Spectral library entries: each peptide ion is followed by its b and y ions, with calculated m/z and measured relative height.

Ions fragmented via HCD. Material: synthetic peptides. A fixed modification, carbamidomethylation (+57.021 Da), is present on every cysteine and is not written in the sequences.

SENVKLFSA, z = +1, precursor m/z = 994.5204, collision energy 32
Peak: 177.087 / 1 (y2)
Peak: 217.082 / 27 (b2)
Peak: 324.155 / 2 (y3)
Peak: 331.125 / 100 (b3)
Peak: 430.193 / 61 (b4)
Peak: 558.288 / 8 (b5)
Peak: 565.334 / 25 (y5)
Peak: 664.403 / 4 (y6)
Peak: 671.372 / 71 (b6)
Peak: 818.441 / 26 (b7)
Peak: 905.473 / 5 (b8)

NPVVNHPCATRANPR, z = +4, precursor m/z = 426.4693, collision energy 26
Peak: 175.119 / 2 (y1)
Peak: 212.103 / 4 (b2)
Peak: 272.172 / 2 (y2)
Peak: 307.180 / 4 (y5++)
Peak: 311.171 / 4 (b3)
Peak: 348.179 / 91 (y9+++)
Peak: 393.222 / 9 (y7++)
Peak: 393.865 / 17 (y10+++)
Peak: 410.240 / 4 (b4)
Peak: 431.879 / 79 (y11+++)
Peak: 464.902 / 49 (y12+++)
Peak: 473.238 / 17 (y8++)
Peak: 497.925 / 46 (y13+++)
Peak: 521.764 / 100 (y9++)
Peak: 524.283 / 2 (b5)
Peak: 530.276 / 22 (y14+++)
Peak: 590.294 / 14 (y10++)
Peak: 647.315 / 21 (y11++)
Peak: 696.849 / 11 (y12++)

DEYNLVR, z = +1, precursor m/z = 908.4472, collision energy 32
Peak: 175.119 / 57 (y1)
Peak: 245.077 / 22 (b2)
Peak: 274.187 / 9 (y2)
Peak: 387.271 / 7 (y3)
Peak: 408.140 / 31 (b3)
Peak: 501.314 / 7 (y4)
Peak: 522.183 / 47 (b4)
Peak: 635.267 / 32 (b5)
Peak: 664.378 / 55 (y5)
Peak: 793.420 / 100 (y6)

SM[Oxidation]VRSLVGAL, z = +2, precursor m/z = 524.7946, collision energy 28
Peak: 132.102 / 100 (y1)
Peak: 203.139 / 39 (y2)
Peak: 235.075 / 11 (b2)
Peak: 260.160 / 29 (y3)
Peak: 334.143 / 2 (b3)
Peak: 345.684 / 9 (b6++)
Peak: 359.229 / 8 (y4)
Peak: 395.218 / 11 (b7++)
Peak: 423.729 / 55 (b8++)
Peak: 459.247 / 30 (b9++)
Peak: 490.244 / 4 (b4)
Peak: 577.276 / 2 (b5)
Peak: 690.360 / 33 (b6)
Peak: 715.446 / 7 (y7)
Peak: 789.429 / 94 (b7)
Peak: 814.515 / 14 (y8)
Peak: 846.450 / 92 (b8)
Peak: 917.487 / 93 (b9)

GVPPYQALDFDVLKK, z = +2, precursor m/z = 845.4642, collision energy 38
Peak: 147.113 / 43 (y1)
Peak: 157.097 / 10 (b2)
Peak: 254.150 / 5 (b3)
Peak: 275.208 / 100 (y2)
Peak: 388.292 / 38 (y3)
Peak: 487.360 / 35 (y4)
Peak: 602.387 / 8 (y5)
Peak: 670.366 / 50 (y11++)
Peak: 718.893 / 14 (y12++)
Peak: 749.456 / 23 (y6)
Peak: 767.419 / 50 (y13++)
Peak: 864.483 / 18 (y7)
Peak: 977.567 / 15 (y8)
Peak: 1176.662 / 10 (y10)
Peak: 1339.726 / 16 (y11)
Peak: 1436.778 / 16 (y12)

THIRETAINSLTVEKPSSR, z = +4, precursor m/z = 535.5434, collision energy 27
Peak: 175.119 / 3 (y1)
Peak: 223.622 / 12 (y4++)
Peak: 239.114 / 34 (b2)
Peak: 287.669 / 9 (y5++)
Peak: 319.174 / 3 (b5++)
Peak: 349.183 / 2 (y3)
Peak: 352.198 / 5 (b3)
Peak: 369.698 / 9 (b6++)
Peak: 401.725 / 9 (y7++)
Peak: 405.217 / 24 (b7++)
Peak: 444.249 / 3 (y12+++)
Peak: 446.236 / 81 (y4)
Peak: 446.577 / 5 (b12+++)
Peak: 452.248 / 17 (y8++)
Peak: 461.759 / 17 (b8++)
Peak: 508.790 / 9 (y9++)
Peak: 518.780 / 26 (b9++)
Peak: 552.306 / 17 (y10++)
Peak: 562.296 / 40 (b10++)
Peak: 574.331 / 21 (y5)
Peak: 596.659 / 10 (y16+++)
Peak: 609.328 / 62 (y11++)
Peak: 618.838 / 10 (b11++)
Peak: 634.353 / 100 (y17+++)
Peak: 665.870 / 17 (y12++)
Peak: 669.362 / 22 (b12++)
Peak: 680.039 / 5 (y18+++)
Peak: 701.388 / 3 (y13++)
Peak: 703.373 / 28 (y6)
Peak: 738.389 / 5 (b6)
Peak: 783.418 / 9 (b14++)
Peak: 802.442 / 12 (y7)
Peak: 809.426 / 22 (b7)
Peak: 816.434 / 2 (y15++)
Peak: 903.489 / 14 (y8)
Peak: 922.510 / 10 (b8)
Peak: 1236.670 / 3 (b11)

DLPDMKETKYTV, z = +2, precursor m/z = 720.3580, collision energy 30
Peak: 118.086 / 2 (y1)
Peak: 219.134 / 23 (y2)
Peak: 229.118 / 13 (b2)
Peak: 326.171 / 1 (b3)
Peak: 382.197 / 5 (y3)
Peak: 441.198 / 3 (b4)
Peak: 500.263 / 9 (y8++)
Peak: 510.292 / 4 (y4)
Peak: 557.776 / 3 (y9++)
Peak: 572.238 / 2 (b5)
Peak: 606.302 / 100 (y10++)
Peak: 611.340 / 4 (y5)
Peak: 661.818 / 3 (b11++)
Peak: 662.844 / 8 (y11++)
Peak: 740.383 / 5 (y6)
Peak: 829.376 / 3 (b7)
Peak: 868.477 / 6 (y7)
Peak: 930.424 / 2 (b8)
Peak: 999.518 / 6 (y8)
Peak: 1058.519 / 3 (b9)
Peak: 1114.545 / 4 (y9)
Peak: 1211.598 / 11 (y10)
Peak: 1221.582 / 2 (b10)

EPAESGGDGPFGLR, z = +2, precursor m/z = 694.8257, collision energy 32
Peak: 175.119 / 26 (y1)
Peak: 227.103 / 6 (b2)
Peak: 288.203 / 8 (y2)
Peak: 298.140 / 14 (b3)
Peak: 345.224 / 27 (y3)
Peak: 492.293 / 9 (y4)
Peak: 589.346 / 13 (y5)
Peak: 630.304 / 11 (y13++)
Peak: 646.367 / 85 (y6)
Peak: 761.394 / 18 (y7)
Peak: 818.416 / 31 (y8)
Peak: 875.437 / 73 (y9)
Peak: 962.469 / 100 (y10)
Peak: 1091.512 / 25 (y11)
Peak: 1162.549 / 19 (y12)

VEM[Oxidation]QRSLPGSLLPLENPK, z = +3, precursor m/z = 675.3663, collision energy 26
Peak: 229.118 / 3 (b2)
Peak: 244.166 / 2 (y2)
Peak: 349.198 / 25 (y6++)
Peak: 358.208 / 2 (y3)
Peak: 374.176 / 2 (b6++)
Peak: 405.740 / 5 (y7++)
Peak: 430.718 / 3 (b7++)
Peak: 479.245 / 2 (b8++)
Peak: 487.251 / 3 (y4)
Peak: 507.755 / 3 (b9++)
Peak: 551.271 / 17 (b10++)
Peak: 582.835 / 14 (y11++)
Peak: 600.335 / 3 (y5)
Peak: 607.814 / 17 (b11++)
Peak: 664.356 / 7 (b12++)
Peak: 697.388 / 100 (y6)
Peak: 747.345 / 2 (b6)
Peak: 810.472 / 12 (y7)
Peak: 824.973 / 2 (y15++)
Peak: 860.429 / 24 (b7)
Peak: 898.490 / 5 (y16++)
Peak: 923.556 / 3 (y8)
Peak: 1010.588 / 2 (y9)
Peak: 1067.609 / 3 (y10)
Peak: 1101.536 / 5 (b10)
Peak: 1164.662 / 6 (y11)
Peak: 1214.620 / 9 (b11)
Peak: 1327.704 / 5 (b12)

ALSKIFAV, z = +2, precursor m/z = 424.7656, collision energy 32
Peak: 118.086 / 100 (y1)
Peak: 185.128 / 57 (b2)
Peak: 189.123 / 44 (y2)
Peak: 272.160 / 4 (b3)
Peak: 336.192 / 15 (y3)
Peak: 400.255 / 21 (b4)
Peak: 449.276 / 10 (y4)
Peak: 513.340 / 30 (b5)
Peak: 577.371 / 14 (y5)
Peak: 660.408 / 34 (b6)
Peak: 664.403 / 98 (y6)
Peak: 731.445 / 20 (b7)
Peak: 777.487 / 4 (y7)